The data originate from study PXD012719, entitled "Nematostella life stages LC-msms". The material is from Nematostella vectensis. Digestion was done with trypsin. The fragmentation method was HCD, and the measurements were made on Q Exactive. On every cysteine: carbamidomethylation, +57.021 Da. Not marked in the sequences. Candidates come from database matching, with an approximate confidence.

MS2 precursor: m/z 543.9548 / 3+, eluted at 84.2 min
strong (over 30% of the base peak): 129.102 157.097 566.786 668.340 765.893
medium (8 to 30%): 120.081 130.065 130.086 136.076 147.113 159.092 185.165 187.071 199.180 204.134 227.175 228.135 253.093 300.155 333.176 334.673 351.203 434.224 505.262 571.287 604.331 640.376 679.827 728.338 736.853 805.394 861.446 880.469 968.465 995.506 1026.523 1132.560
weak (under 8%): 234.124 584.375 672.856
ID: VGELVHDYLVATGEK (very strong, 99%)
Modifications: none; Chemical formula: C73H116N18O24; Calculated monoisotopic mass: 1628.8410 Da; Precursor error: +1.0 ppm; Matched intensity: 61%; Backbone bonds with an ion: 11 of 14; Residues the ladder does not order: L4-V5, Y8-L9, G13-E14
Fragment assignments:
129.102: a_2
130.086: y_1-NH3
136.076: imm. Y
147.113: y_1
157.097: b_2
187.071: internal GE
253.093: internal HD
300.155: internal GEL
333.176: y_3
434.224: y_4
505.262: y_5
566.786: y_10++
604.331: y_6
672.856: y_12++
765.893: y_14++
880.469: y_8
995.506: y_9
1026.523: b_9
1132.560: y_10